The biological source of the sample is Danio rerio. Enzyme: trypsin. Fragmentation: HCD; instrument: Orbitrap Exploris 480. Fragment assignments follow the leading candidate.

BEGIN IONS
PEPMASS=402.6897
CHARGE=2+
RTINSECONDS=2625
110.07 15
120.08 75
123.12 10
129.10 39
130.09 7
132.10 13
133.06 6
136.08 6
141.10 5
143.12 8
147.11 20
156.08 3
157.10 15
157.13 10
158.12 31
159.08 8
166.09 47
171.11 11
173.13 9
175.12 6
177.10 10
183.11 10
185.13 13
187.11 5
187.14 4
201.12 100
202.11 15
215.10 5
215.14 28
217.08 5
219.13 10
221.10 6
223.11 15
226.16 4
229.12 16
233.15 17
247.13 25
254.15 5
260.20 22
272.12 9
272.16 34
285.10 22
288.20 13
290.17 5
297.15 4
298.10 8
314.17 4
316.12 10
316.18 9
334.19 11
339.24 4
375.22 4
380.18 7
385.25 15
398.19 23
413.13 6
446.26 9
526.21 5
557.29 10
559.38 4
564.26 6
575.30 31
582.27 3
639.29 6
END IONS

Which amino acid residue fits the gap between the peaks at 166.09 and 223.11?
The residue matching the gap of 57.02 is glycine (G), residue mass 57.02.

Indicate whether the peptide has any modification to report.
Yes, report oxidation on M2.

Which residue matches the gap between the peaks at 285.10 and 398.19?
They sit 113.09 apart, and that matches leucine or isoleucine (L/I) (residue mass 113.08).

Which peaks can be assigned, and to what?
166.09 y1
223.11 y2
285.10 b2
398.19 b3
582.27 b5
639.29 b6
221.10 b2-64
334.19 b3-64
380.18 b3-18
564.26 b5-18
110.07 H immonium
120.08 F immonium

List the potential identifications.
HM(+15.99)LPSGF
Match confidence: fairly confident, 95%

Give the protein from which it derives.
60S ribosomal protein L32 (rpl32, Q24JV1), residues 68 to 74.

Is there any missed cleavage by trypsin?
It has none.